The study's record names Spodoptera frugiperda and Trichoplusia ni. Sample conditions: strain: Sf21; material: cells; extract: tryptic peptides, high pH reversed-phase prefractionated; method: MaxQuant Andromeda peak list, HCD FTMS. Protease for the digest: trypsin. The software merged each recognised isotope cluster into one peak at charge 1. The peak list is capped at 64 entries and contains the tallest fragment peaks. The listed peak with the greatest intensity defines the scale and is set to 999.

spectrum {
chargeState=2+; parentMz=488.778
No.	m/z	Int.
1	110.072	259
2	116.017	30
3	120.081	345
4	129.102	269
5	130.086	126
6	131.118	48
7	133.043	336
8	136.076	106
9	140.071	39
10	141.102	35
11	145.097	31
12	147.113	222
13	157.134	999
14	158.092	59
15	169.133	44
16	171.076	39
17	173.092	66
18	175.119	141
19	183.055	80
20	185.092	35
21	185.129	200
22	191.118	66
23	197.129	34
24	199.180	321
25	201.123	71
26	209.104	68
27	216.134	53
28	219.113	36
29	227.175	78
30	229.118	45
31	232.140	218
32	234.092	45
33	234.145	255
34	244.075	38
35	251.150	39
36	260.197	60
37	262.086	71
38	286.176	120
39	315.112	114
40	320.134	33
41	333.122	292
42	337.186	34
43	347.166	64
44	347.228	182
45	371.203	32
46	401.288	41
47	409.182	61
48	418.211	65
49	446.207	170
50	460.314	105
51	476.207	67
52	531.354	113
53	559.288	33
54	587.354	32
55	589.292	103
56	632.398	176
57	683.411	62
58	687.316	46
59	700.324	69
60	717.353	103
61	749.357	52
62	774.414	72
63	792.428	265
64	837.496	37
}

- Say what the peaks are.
  m/z 147.113: y1 +K
m/z 234.145: y2 +S
m/z 347.228: y3 +L
m/z 460.314: y4 +L
m/z 531.354: y5 +A
m/z 632.398: y6 +T
m/z 792.428: y7 +C(cam)
m/z 185.129: b2 +AL
m/z 446.207: b4 +C(cam)T
m/z 129.102: y1-H2O
m/z 130.086: y1-NH3
m/z 216.134: y2-H2O
m/z 774.414: y7-H2O
m/z 157.134: a2
m/z 418.211: a4
m/z 286.176: internal TAL
m/z 315.112: internal C(cam)TA-H2O
m/z 333.122: internal C(cam)TA
m/z 133.043: imm. C(cam)

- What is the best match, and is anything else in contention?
  - ALC(cam)TALLSK (0.99)

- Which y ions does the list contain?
  y1, y2, y3, y4, y5, y6 and y7.

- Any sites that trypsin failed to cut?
  No.

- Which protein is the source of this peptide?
  G protein-coupled receptor kinase (LOC118270229, A0A9R0DUP7, Spodoptera frugiperda), residues 425 to 433 (other genes whose proteins hold it: 2).

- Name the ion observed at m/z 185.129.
  The peak at m/z 185.129 is the ion b2, which here means the first 2 residues (AL), charge 1+.